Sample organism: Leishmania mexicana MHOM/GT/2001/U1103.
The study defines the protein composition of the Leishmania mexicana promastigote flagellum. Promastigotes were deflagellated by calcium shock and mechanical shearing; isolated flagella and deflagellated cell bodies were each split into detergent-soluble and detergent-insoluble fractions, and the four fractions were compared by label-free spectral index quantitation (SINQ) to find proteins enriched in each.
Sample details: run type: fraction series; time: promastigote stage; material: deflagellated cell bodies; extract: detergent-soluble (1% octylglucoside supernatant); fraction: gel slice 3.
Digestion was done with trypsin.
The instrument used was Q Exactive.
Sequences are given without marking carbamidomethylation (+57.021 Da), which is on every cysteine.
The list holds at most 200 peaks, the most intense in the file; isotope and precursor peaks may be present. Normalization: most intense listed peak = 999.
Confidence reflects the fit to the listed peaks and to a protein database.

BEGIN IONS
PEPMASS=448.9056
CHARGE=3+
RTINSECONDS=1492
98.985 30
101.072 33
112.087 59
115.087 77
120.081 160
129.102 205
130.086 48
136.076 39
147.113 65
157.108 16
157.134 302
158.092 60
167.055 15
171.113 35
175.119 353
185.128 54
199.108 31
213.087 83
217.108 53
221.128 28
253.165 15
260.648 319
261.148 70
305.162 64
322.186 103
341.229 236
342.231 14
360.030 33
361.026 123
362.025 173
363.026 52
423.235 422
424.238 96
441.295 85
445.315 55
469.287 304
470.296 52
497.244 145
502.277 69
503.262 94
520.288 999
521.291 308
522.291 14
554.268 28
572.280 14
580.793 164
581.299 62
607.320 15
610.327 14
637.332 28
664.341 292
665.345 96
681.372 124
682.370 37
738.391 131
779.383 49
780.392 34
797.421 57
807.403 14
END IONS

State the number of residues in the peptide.
The peptide has 12 residues.

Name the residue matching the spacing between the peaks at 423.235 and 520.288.
Subtraction gives 97.053, which matches the residue mass of proline (P) (97.053).

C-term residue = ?
Arginine (R)

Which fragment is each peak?
175.119 y1, 322.186 y2, 423.235 y3, 520.288 y4, 260.648 y4^2+, 607.320 y5, 664.341 y6, 580.793 y10^2+, 637.332 y11^2+, 185.128 b2, 341.229 b3, 469.287 b4, 681.372 b6, 738.391 b7, 157.108 y1-18, 158.092 y1-17, 305.162 y2-17, 502.277 y4-18, 503.262 y4-17, 572.280 y10-17^2+, 807.403 b8-18, 157.134 a2, 441.295 a4, 171.113 PT-28 internal, 199.108 PT internal, 213.087 PD internal, 497.244 RQPD internal, 101.072 immonium Q, 112.087 immonium R-17, 120.081 immonium F, 261.148 y4^2+ isotope, 342.231 b3 isotope, 424.238 y3 isotope, 521.291 y4 isotope, 522.291 y4 2nd isotope, 581.299 y10^2+ isotope, 665.345 y6 isotope, 682.370 b6 isotope

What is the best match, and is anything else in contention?
ALRQPDGSPTFR
Confidence in the match: very high, 99%
Not ruled out: none

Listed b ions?
b2, b3, b4, b6 and b7.

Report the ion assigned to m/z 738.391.
The ion at m/z 738.391 is b7, corresponding to the first 7 residues (ALRQPDG), charge 1+.

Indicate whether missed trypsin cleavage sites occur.
1 missed: after R3.